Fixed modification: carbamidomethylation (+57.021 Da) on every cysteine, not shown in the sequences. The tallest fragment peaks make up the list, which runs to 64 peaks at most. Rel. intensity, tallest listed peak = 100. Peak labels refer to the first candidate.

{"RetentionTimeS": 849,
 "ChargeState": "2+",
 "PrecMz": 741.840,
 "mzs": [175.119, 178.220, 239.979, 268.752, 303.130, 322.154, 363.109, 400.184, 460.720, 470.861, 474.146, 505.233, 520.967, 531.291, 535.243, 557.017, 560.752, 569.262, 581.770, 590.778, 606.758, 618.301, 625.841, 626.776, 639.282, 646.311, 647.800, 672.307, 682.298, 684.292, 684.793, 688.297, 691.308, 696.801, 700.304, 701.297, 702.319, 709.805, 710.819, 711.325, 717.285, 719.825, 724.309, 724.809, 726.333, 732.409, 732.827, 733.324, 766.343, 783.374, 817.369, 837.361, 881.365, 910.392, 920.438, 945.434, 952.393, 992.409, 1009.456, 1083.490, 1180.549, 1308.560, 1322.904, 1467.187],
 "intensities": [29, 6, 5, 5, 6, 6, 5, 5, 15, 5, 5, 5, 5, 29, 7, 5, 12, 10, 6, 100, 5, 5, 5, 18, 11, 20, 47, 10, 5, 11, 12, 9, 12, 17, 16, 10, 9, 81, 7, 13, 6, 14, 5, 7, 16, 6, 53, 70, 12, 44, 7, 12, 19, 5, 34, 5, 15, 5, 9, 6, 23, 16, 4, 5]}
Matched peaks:
mz,ion
175.119,y1
303.130,b3
400.184,b4
460.720,y7++
531.291,y4
535.243,int(PYHH)
581.770,y9-H2O++
590.778,y9++
639.282,y10-NH3++
646.311,y5
647.800,y10++
672.307,a6
682.298,b6-H2O
691.308,y11++
700.304,b6
732.827,precursor-H2O++
733.324,precursor-NH3++
766.343,y6-NH3
783.374,y6
837.361,b7
920.438,y7
952.393,b8
1083.490,y8
1180.549,y9
1308.560,b11
Likeliest peptide: TSNPYHHDQLDR, very high
Modifications: none; Molecular formula: C62H91N21O22; Explained intensity: 61%; Bonds covered: 9 of 11; Observed mass: 1481.665 Da; Order taken from the database: Q9-D11

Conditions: Sample conditions: run type: standard. Fragmentation type: HCD. Origin: chemical peptide synthesis.